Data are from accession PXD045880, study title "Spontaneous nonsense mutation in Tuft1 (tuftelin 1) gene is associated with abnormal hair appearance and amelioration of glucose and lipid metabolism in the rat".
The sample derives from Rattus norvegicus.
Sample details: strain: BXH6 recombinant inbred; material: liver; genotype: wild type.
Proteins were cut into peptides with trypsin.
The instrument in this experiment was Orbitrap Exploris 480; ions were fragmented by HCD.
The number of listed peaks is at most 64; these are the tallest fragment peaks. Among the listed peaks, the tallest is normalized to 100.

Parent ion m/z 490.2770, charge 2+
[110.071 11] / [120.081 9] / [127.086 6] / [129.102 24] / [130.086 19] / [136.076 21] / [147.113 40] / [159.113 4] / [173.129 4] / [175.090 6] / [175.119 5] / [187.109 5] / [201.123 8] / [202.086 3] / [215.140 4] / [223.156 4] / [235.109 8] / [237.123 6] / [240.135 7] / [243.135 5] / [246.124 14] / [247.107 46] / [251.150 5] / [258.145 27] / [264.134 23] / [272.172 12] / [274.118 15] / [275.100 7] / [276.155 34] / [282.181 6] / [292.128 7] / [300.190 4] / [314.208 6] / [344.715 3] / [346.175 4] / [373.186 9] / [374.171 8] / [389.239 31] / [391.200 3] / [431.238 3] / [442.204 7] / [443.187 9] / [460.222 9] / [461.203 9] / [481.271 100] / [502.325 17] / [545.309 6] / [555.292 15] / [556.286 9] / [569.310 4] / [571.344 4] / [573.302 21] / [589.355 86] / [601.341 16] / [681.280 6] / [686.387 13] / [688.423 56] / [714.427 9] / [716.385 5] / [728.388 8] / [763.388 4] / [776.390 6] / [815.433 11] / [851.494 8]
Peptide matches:
1. QYVSIIEK: 0.99
Formula: C45H74N10O14 | Monoisotopic mass: 978.5386 Da | Mass error: +0.9 ppm | Bonds covered: 7 of 7 | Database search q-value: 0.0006 | Protein match: Lanosterol 14-alpha demethylase (Cyp51a1, Q64654) | Species: Rattus norvegicus | Observed mass: 978.539 Da
Assigned peaks: y1-H2O 129.102 | y1-NH3 130.086 | imm(Y) 136.076 | y1 147.113 | internal VS-CO 159.113 | internal SI-CO 173.129 | internal VS 187.109 | internal SI 201.123 | internal IE-CO 215.140 | internal IE 243.135 | y2-H2O 258.145 | a2 264.134 | b2-H2O 274.118 | b2-NH3 275.100 | y2 276.155 | internal VSI-H2O 282.181 | b2 292.128 | internal VSI 300.190 | internal SII 314.208 | y6²⁺ 344.715 | b3-H2O 373.186 | b3-NH3 374.171 | y3 389.239 | b3 391.200 | b4-H2O 460.222 | b4-NH3 461.203 | prec-H2O²⁺ 481.271 | y4 502.325 | y5-H2O 571.344 | b5-H2O 573.302 | y5 589.355 | b6-H2O 686.387 | y6 688.423 | b7-H2O 815.433 | y7 851.494